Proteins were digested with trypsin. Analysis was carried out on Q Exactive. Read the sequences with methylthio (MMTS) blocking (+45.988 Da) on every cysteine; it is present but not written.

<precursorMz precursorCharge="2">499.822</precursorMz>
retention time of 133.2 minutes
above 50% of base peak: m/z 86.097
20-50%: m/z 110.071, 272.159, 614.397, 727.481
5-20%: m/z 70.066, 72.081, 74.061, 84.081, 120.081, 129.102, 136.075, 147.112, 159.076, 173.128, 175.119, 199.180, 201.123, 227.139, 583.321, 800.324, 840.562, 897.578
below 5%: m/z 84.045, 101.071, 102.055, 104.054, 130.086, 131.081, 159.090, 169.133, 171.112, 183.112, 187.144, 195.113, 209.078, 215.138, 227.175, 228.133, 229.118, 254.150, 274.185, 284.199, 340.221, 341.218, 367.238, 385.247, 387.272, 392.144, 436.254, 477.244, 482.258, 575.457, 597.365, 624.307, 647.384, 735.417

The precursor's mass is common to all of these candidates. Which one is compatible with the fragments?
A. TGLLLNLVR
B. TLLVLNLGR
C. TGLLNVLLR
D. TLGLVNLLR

The answer is A, TGLLLNLVR. Matched b and y ions stand at 10 for A, 3 for B, 8 for C and 7 for D.

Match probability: 0.99
Peak assignments: y1 = 175.119; y2 = 274.185; y3 = 387.272; y5 = 614.397; y6 = 727.481; y7 = 840.562; y8 = 897.578; b2 = 159.076; b3 = 272.159; b4 = 385.247; y5-NH3 = 597.365; b3-H2O = 254.150; b4-H2O = 367.238; a1 = 74.061; a2 = 131.081; int GL = 171.112; int LL-CO = 199.180; int LL = 227.175; int LN = 228.133; int LLN = 341.218; imm V = 72.081; imm L/I = 86.097